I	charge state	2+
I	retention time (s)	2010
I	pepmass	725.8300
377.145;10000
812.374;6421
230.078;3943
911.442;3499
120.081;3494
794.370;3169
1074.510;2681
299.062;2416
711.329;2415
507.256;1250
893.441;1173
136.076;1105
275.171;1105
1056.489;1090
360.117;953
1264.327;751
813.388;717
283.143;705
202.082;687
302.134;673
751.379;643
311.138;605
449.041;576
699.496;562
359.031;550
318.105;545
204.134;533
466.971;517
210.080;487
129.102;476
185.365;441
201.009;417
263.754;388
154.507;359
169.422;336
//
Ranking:
* NDFYVTGESYAGK, probability 99%
Calculated monoisotopic mass: 1449.6412 Da | Precursor mass error: +2.9 ppm | Share of listed intensity explained: 81% | Bond coverage: 7 of 12 | Protein: Probable serine carboxypeptidase CPVL (CPVL, Q9H3G5) | Location: 196-208 | Observed mass: 1449.645 Da | Residues the ladder does not order: N1-D2, G7-Y10, G12-K13
Identified fragments:
Imm-F: 120.08
y1-H2O: 129.10
Imm-Y: 136.08
a2: 202.08
y2: 204.13
b2: 230.08
y3: 275.17
int(FY-CO): 283.14
int(FY): 311.14
b3-NH3: 360.12
b3: 377.15
y5-H2O: 507.26
y7: 711.33
y8-H2O: 794.37
y8: 812.37
y9-H2O: 893.44
y9: 911.44
y10-H2O: 1056.49
y10: 1074.51

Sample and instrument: Sample species: Homo sapiens. Ions fragmented via HCD.